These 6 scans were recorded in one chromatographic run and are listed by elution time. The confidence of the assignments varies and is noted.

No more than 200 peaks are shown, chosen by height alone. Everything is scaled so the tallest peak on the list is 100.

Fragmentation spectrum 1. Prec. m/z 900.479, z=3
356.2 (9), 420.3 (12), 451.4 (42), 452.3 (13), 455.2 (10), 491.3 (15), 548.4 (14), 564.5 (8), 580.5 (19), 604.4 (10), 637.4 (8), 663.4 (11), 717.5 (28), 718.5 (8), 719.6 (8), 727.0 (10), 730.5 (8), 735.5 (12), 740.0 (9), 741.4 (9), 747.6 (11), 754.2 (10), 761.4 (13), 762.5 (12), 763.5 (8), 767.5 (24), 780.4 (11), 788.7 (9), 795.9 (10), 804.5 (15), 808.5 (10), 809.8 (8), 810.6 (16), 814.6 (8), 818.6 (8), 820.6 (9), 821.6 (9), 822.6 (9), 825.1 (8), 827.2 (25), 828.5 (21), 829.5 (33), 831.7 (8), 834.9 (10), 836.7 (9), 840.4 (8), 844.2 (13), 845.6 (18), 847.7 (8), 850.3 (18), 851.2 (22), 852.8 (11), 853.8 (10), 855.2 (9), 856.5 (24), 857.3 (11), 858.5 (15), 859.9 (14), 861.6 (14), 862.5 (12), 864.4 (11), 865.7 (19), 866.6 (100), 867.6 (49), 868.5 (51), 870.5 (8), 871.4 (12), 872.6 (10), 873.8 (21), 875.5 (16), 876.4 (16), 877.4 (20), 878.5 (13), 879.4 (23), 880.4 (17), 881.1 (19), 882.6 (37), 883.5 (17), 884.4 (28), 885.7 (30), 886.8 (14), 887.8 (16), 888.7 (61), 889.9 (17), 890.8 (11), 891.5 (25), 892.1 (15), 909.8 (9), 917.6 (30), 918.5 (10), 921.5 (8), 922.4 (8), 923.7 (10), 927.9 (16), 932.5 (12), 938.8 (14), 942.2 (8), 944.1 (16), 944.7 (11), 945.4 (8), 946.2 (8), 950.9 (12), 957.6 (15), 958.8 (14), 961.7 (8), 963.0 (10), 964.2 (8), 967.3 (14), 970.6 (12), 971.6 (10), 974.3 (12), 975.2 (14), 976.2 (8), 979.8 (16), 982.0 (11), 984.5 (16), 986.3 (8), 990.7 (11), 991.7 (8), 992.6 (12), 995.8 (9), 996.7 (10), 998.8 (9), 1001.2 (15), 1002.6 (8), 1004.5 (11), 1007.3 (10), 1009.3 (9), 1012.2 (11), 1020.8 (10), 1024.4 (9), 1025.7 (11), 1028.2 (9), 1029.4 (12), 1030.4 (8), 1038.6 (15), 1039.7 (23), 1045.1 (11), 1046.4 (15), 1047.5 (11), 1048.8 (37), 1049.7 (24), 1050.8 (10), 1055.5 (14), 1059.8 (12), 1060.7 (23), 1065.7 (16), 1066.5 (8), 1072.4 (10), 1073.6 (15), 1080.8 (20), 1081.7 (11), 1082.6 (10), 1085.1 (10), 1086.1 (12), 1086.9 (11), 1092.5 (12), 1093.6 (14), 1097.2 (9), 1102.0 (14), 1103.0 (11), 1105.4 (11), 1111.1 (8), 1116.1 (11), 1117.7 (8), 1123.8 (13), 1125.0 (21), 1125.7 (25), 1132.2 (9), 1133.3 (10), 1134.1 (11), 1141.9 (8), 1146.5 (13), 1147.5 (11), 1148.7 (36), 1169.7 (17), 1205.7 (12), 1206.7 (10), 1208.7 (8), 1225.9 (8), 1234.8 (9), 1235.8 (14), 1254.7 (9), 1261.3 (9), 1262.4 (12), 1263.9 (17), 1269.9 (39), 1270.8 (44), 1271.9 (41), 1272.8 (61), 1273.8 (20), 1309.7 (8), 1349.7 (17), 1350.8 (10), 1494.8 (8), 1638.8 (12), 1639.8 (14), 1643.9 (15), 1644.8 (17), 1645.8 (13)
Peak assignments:
| m/z | ion |
|---|---|
| 451.4 | y1 +K[TMTpro] |
| 580.5 | y2 +E |
| 717.5 | y3 +H |
| 845.6 | y4 +Q |
| 944.7 | y5 +V |
| 1494.8 | y10 |
| 804.5 | y11 2+ +L |
| 917.6 | y13 2+ +PE |
| 967.3 | y14 2+ +V |
| 1048.8 | y15 2+ +Y |
| 1105.4 | y16 2+ +I |
| 1169.7 | y17 2+ +E |
| 491.3 | b2 +[TMTpro]-GE |
| 604.4 | b3 +I |
| 767.5 | b4 +Y |
| 866.6 | b5 +V |
| 1092.5 | b7 +PE |
| 1205.7 | b8 +L |
| 814.6 | b12 2+ |
| 1060.7 | b16 2+ |
| 452.3 | y1 M+1 |
| 718.5 | y3 M+1 |
| 867.6 | b5 M+1 |
| 1206.7 | b8 M+1 |
Suggested sequence: [TMTpro]-GEIYVPELGMSFQVQHEK[TMTpro]
Confidence: very strong, 99%

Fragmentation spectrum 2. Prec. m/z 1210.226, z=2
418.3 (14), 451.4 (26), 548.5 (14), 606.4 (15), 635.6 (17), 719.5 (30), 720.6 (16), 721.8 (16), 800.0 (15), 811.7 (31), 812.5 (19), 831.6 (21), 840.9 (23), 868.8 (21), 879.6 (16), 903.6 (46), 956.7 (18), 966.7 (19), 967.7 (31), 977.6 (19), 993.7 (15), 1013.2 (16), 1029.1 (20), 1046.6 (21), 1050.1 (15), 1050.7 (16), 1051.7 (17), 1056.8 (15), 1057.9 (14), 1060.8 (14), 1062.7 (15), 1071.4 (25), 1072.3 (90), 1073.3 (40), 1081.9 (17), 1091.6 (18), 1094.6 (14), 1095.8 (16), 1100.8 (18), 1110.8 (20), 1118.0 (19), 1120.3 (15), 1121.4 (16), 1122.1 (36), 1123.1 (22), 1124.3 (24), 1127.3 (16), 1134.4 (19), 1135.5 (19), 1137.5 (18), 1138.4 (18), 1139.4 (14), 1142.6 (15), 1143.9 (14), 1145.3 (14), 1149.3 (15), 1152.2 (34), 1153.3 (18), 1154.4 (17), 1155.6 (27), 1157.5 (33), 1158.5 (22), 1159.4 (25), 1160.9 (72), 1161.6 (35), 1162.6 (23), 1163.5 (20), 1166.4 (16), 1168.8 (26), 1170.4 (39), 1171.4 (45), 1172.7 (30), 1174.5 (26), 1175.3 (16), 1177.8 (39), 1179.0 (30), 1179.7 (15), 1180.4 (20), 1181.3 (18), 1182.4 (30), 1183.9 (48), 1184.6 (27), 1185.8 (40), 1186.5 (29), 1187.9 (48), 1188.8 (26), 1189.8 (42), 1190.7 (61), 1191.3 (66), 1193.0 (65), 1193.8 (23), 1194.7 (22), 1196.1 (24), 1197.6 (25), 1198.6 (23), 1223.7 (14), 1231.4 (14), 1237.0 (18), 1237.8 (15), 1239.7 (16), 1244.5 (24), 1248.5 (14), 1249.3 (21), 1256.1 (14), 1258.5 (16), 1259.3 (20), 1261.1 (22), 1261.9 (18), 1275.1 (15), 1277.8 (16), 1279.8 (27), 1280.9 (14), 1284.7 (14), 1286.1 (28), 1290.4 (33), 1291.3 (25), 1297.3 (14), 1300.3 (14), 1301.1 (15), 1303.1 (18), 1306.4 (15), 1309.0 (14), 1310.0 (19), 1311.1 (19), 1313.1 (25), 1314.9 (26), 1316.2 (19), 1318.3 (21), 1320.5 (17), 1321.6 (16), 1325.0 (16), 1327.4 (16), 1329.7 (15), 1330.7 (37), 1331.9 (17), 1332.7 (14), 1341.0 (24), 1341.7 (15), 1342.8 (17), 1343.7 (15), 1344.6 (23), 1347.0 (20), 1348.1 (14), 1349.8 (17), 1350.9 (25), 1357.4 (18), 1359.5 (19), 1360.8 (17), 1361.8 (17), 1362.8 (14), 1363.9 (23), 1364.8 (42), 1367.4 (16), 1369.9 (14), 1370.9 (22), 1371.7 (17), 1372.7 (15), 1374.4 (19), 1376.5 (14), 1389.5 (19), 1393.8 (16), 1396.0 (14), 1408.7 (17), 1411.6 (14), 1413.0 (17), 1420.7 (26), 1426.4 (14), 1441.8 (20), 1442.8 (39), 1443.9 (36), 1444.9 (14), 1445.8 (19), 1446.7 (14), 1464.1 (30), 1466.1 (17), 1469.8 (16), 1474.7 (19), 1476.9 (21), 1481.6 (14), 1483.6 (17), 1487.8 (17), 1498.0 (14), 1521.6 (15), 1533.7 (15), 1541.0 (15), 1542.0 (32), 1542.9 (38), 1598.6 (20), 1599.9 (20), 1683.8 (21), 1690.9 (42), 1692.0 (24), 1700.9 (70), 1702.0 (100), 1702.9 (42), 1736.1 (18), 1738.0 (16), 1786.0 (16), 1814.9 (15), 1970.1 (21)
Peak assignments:
| m/z | ion |
|---|---|
| 451.4 | y1 +K[TMTpro] |
| 635.6 | y3 +LA |
| 977.6 | y6 +VQD |
| 1161.6 | y8 +AL |
| 1700.9 | y13 |
| 418.3 | b1 +[TMTpro]-I |
| 606.4 | b3 +ST |
| 719.5 | b4 +L |
| 1329.7 | b10 |
| 1442.8 | b11 +L |
| 1542.0 | b12 +V |
| 720.6 | b4 M+1 |
| 1162.6 | y8 M+1 |
| 1443.9 | b11 M+1 |
| 1542.9 | b12 M+1 |
Suggested sequence: [TMTpro]-ISTLPQLNSALVQDLAK[TMTpro]
Confidence: weak, 50%

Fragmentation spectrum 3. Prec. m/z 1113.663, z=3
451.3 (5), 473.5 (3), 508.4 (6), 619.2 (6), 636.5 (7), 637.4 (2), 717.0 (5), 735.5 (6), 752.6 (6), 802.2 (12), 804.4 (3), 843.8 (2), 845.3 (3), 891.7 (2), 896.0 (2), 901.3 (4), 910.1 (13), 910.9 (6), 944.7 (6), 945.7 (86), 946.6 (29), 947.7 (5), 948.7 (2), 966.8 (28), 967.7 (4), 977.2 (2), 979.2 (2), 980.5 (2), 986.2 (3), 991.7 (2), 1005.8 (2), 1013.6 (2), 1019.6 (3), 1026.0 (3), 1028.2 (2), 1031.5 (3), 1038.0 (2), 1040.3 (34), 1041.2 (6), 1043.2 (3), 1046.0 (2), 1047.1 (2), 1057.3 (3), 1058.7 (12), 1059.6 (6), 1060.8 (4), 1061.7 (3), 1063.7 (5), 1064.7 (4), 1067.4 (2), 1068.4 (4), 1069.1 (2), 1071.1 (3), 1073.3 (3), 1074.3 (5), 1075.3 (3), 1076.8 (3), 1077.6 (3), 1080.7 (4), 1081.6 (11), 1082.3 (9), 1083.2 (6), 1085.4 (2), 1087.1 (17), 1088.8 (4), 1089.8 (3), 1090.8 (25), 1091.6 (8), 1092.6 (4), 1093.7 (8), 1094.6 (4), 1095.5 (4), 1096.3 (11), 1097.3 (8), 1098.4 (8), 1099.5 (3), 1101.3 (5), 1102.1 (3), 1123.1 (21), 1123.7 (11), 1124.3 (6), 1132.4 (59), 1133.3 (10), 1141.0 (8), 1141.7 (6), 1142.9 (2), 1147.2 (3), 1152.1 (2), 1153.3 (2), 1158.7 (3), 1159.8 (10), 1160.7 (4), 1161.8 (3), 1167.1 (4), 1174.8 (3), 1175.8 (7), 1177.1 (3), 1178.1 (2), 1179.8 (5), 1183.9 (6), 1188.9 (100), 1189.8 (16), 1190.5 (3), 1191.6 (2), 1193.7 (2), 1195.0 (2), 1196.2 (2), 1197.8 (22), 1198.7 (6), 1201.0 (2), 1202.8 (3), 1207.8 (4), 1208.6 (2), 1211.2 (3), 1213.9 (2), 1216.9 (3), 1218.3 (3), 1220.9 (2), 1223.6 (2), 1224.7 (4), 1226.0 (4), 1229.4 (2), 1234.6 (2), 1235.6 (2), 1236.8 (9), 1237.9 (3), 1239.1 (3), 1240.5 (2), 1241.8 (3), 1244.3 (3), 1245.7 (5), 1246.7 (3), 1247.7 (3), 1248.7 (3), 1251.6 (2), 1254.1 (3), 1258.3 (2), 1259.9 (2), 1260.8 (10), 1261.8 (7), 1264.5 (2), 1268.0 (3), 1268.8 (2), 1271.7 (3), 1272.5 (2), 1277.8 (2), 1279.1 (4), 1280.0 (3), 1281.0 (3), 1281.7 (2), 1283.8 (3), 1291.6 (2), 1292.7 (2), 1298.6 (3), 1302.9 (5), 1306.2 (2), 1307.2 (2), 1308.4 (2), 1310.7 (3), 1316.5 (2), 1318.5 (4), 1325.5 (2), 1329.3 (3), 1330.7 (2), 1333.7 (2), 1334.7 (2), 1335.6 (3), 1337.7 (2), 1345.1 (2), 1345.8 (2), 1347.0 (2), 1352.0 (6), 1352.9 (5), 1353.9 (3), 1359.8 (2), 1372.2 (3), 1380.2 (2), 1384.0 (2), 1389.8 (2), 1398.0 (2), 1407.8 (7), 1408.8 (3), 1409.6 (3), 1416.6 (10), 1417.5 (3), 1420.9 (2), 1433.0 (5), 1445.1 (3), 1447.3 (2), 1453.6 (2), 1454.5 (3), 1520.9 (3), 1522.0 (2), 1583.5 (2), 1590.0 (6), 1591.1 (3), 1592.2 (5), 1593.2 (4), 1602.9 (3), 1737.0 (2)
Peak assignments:
| m/z | ion |
|---|---|
| 451.3 | y1 +K[TMTpro] |
| 508.4 | y2 +G |
| 636.5 | y3 +Q |
| 735.5 | y4 +V |
| 945.7 | y6 +PI |
| 1058.7 | y7 +L |
| 1159.8 | y8 +T |
| 1260.8 | y9 +T |
| 1407.8 | y10 +F |
| 1737.0 | y13 +SEL |
| 804.4 | b4 |
| 1236.8 | b5 +K[TMTpro] |
| 1333.7 | b6 +P |
| 1602.9 | b9 +VAV |
| 802.2 | b9 2+ |
| 910.1 | b11 2+ +SE |
| 966.8 | b12 2+ +L |
| 1040.3 | b13 2+ +F |
| 1090.8 | b14 2+ +T |
| 1197.8 | b16 2+ +TL |
| 1416.6 | b20 2+ |
| 1081.6 | b14-H2O 2+ |
| 1132.4 | b15-H2O 2+ |
| 1188.9 | b16-H2O 2+ |
| 637.4 | y3 M+1 |
| 946.6 | y6 M+1 |
| 1059.6 | y7 M+1 |
| 1160.7 | y8 M+1 |
| 1237.9 | b5 M+1 |
| 1261.8 | y9 M+1 |
| 1334.7 | b6 M+1 |
| 1408.8 | y10 M+1 |
Suggested sequence: [TMTpro]-QEIEK[TMTpro]PVAVSELFTTLPIVQGK[TMTpro]
Confidence: very strong, 99%

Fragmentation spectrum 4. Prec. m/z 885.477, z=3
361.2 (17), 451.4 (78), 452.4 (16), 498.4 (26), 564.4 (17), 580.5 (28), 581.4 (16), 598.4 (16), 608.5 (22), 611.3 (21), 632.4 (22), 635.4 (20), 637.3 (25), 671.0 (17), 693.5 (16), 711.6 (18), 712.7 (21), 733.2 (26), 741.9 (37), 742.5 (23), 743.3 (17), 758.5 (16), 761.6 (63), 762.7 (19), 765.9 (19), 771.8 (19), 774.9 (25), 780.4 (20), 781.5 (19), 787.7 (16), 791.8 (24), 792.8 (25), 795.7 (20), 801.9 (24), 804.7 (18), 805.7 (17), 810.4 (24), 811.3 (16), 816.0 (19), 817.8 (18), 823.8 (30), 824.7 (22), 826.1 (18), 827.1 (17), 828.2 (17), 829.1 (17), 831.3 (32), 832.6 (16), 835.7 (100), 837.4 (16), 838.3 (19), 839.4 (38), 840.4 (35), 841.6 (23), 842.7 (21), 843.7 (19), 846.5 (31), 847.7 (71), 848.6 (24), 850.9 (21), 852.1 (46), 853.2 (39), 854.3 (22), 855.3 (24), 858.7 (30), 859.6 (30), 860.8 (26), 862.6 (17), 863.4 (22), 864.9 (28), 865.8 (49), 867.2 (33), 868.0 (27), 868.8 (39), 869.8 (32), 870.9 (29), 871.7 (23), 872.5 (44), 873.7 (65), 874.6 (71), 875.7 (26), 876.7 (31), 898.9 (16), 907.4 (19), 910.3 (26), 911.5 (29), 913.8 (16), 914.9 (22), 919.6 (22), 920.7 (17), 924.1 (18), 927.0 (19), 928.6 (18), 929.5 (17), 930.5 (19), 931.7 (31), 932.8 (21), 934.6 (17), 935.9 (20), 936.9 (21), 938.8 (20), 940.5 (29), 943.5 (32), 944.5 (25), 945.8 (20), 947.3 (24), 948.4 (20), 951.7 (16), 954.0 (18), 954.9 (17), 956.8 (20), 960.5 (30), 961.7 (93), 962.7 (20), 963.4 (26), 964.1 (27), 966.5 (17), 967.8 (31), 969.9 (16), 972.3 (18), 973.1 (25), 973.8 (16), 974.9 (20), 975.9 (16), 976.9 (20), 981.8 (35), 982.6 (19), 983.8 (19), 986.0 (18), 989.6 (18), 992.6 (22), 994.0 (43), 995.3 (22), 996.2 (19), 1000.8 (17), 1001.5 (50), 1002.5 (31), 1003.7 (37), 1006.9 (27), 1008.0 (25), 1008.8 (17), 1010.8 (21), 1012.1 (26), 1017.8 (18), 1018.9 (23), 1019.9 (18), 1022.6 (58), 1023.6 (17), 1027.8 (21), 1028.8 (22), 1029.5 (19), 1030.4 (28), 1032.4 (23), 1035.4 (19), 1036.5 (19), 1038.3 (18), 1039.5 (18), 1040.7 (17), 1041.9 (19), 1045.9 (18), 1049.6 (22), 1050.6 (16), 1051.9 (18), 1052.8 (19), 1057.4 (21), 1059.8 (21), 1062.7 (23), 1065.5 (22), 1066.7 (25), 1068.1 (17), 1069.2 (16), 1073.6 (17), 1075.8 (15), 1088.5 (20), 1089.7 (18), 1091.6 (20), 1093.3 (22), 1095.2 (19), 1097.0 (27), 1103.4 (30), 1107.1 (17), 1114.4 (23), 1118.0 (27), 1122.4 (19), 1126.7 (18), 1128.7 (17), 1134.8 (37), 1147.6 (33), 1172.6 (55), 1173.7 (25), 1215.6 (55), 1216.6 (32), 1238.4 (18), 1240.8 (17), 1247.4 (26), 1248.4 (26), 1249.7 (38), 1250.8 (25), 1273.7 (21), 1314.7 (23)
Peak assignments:
| m/z | ion |
|---|---|
| 361.2 | y2 +WR |
| 498.4 | y3 +H |
| 611.3 | y4 +L |
| 758.5 | y5 +F |
| 872.5 | y6 +N |
| 1001.5 | y7 +E |
| 1215.6 | y9 +TL |
| 1314.7 | y10 +V |
| 693.5 | y11 2+ +A |
| 741.9 | y12 2+ +P |
| 847.7 | y14 2+ +PN |
| 632.4 | b3 +[TMTpro]-DLV |
| 761.6 | b4 +E |
| 874.6 | b5 +I |
| 961.7 | b6 +S |
| 1172.6 | b8 +PN |
| 1022.6 | b16 2+ |
| 1147.6 | b18 2+ +LH |
| 762.7 | b4 M+1 |
| 875.7 | b5 M+1 |
| 962.7 | b6 M+1 |
| 1002.5 | y7 M+1 |
| 1173.7 | b8 M+1 |
| 1216.6 | y9 M+1 |
Suggested sequence: [TMTpro]-DLVEISPNPAVTLENFLHWR
Confidence: very strong, 99%

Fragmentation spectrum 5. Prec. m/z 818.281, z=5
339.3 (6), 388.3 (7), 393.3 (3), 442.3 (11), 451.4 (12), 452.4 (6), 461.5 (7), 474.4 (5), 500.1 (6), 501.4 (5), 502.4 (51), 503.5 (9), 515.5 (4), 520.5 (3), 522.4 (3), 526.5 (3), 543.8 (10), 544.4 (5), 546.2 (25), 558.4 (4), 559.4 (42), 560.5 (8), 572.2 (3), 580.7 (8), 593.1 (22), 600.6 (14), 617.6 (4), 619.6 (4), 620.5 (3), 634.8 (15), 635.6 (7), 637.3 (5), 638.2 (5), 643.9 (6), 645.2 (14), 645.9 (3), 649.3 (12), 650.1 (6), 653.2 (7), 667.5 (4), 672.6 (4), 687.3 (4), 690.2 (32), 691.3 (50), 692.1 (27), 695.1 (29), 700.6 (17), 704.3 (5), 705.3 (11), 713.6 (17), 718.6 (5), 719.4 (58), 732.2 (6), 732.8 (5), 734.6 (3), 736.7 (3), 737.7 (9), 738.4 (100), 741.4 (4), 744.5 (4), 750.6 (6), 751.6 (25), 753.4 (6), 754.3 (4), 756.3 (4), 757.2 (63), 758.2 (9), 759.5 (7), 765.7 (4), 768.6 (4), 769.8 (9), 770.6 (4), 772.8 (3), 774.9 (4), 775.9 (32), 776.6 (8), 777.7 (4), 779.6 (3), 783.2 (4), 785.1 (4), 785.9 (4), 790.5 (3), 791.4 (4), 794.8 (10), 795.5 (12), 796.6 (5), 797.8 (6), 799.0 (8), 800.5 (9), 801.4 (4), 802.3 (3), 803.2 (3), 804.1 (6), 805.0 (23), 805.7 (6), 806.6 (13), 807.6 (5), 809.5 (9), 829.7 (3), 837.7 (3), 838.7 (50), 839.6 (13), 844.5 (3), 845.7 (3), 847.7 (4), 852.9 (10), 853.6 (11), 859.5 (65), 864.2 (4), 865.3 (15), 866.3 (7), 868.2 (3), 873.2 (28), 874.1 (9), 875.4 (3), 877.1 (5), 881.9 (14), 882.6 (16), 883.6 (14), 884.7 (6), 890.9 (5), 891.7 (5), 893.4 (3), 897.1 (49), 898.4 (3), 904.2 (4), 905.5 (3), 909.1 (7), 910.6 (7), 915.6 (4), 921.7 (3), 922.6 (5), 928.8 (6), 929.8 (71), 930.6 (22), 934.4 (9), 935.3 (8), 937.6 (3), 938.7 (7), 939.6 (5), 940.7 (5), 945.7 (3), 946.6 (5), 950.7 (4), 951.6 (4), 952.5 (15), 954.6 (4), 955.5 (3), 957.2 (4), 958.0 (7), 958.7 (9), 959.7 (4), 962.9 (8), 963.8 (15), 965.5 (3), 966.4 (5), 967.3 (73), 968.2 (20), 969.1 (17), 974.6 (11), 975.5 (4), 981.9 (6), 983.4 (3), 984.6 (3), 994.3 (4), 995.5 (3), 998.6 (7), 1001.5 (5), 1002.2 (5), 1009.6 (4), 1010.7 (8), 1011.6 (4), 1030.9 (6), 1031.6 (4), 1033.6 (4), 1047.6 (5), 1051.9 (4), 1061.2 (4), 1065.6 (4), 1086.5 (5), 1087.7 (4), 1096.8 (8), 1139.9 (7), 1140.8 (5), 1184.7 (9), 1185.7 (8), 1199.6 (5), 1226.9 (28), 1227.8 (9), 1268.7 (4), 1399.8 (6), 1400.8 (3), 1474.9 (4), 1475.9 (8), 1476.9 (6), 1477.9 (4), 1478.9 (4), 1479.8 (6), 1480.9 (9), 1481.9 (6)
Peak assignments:
| m/z | ion |
|---|---|
| 451.4 | y1 +K[TMTpro] |
| 998.6 | y3 +DK[TMTpro] |
| 1184.7 | y4 +W |
| 593.1 | y4 2+ |
| 713.6 | y6 2+ +QI |
| 775.9 | y12 3+ |
| 805.0 | y13 3+ +S |
| 859.5 | y14 3+ +Y |
| 897.1 | y15 3+ +L |
| 963.8 | y17 3+ +SI |
| 795.5 | b4 |
| 1086.5 | b7 +SGF |
| 1199.6 | b8 +L |
| 1399.8 | b10 +SI |
| 757.2 | b11 2+ +L |
| 838.7 | b12 2+ +Y |
| 881.9 | b13 2+ +S |
| 967.3 | b15 2+ +IG |
| 1010.7 | b16 2+ +S |
| 1226.9 | b17 2+ +K[TMTpro] |
| 502.4 | b2-H2O |
| 873.2 | b13-H2O 2+ |
| 929.8 | b14-H2O 2+ |
| 649.3 | b3-H2O or y5 2+ |
| 503.5 | b2-H2O M+1 |
| 796.6 | b4 M+1 |
| 1087.7 | b7 M+1 |
| 1185.7 | y4 M+1 |
| 1400.8 | b10 M+1 |
Suggested sequence: [TMTpro]-NTFQSGFLSILYSIGSK[TMTpro]PLQIWDK[TMTpro]K[TMTpro]
Confidence: very strong, 99%

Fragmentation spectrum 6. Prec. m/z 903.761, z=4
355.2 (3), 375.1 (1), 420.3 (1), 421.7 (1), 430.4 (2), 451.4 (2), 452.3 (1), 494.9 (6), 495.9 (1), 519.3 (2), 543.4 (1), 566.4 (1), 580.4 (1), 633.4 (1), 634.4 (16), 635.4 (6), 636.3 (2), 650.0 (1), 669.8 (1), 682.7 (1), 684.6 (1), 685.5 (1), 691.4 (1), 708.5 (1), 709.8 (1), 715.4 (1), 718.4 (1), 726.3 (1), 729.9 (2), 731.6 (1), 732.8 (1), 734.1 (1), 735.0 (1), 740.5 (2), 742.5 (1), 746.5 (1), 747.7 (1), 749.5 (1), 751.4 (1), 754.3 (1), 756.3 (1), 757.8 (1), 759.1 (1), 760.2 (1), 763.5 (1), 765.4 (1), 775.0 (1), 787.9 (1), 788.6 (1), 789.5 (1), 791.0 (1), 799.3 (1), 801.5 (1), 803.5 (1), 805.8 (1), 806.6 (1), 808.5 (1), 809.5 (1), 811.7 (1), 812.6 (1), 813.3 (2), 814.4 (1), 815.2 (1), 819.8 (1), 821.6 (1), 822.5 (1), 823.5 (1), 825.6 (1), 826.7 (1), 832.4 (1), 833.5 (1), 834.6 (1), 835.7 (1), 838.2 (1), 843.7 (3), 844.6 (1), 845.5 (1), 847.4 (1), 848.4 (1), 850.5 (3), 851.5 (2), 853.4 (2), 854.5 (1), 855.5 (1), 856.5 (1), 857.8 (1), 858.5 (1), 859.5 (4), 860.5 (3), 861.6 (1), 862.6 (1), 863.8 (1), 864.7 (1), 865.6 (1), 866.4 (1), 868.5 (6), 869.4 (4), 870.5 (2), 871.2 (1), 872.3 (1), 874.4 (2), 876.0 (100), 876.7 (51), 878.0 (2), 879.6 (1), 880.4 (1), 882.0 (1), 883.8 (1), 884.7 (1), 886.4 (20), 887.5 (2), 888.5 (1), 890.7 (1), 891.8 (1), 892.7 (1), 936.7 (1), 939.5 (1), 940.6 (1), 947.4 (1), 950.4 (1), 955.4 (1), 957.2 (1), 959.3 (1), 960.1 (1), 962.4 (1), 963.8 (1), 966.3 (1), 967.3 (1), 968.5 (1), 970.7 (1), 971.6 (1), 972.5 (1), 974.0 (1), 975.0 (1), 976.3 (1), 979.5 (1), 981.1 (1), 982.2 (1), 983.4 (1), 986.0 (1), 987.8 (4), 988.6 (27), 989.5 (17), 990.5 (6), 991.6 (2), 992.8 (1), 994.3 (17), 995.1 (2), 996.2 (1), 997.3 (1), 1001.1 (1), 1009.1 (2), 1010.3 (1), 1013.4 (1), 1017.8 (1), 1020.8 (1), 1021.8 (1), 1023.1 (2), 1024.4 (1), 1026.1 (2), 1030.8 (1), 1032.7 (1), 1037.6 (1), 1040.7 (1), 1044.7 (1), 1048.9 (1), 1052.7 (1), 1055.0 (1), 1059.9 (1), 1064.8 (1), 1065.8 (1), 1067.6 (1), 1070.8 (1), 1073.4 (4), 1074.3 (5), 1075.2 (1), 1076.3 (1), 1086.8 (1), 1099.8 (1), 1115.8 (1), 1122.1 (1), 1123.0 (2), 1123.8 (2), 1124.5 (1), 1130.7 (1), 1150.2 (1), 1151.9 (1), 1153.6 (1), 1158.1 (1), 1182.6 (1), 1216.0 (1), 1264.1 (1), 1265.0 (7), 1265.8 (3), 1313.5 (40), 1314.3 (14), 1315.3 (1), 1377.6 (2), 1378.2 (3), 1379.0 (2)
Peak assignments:
| m/z | ion |
|---|---|
| 868.5 | y7 |
| 1073.4 | y19 2+ |
| 1377.6 | y24 2+ |
| 634.4 | b3 +[TMTpro]-TID |
| 859.5 | b5 +PQ |
| 988.6 | b6 +E |
| 850.5 | y7-H2O |
| 635.4 | b3 M+1 |
| 869.4 | y7 M+1 |
| 989.5 | b6 M+1 |
Suggested sequence: [TMTpro]-TIDPQEPPWVEVLVEILLALLAQPSHLMR
Confidence: strong, 90%

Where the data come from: Sample species: Homo sapiens. HEK293T cells were subjected to Torin1 treatment or withdrawal of single amino acids, and newly synthesized proteins were labelled with azidohomoalanine, enriched on streptavidin and quantified by TMTpro 16plex. Trypsin digestion with RapiGest, TMTpro 16plex labelling, C18 SPE, Accucore150 column 180 min gradient, Orbitrap Fusion Lumos, MS3 TMT with real-time search. Sample conditions: strain: HEK293T; material: cultured cells; extract: AHA-labelled newly synthesized proteins, streptavidin enrichment. Digestion protease: trypsin. Instrument: Orbitrap Fusion Lumos (fragmentation by CID). MS2 resolution: low (0.5 m/z tolerance).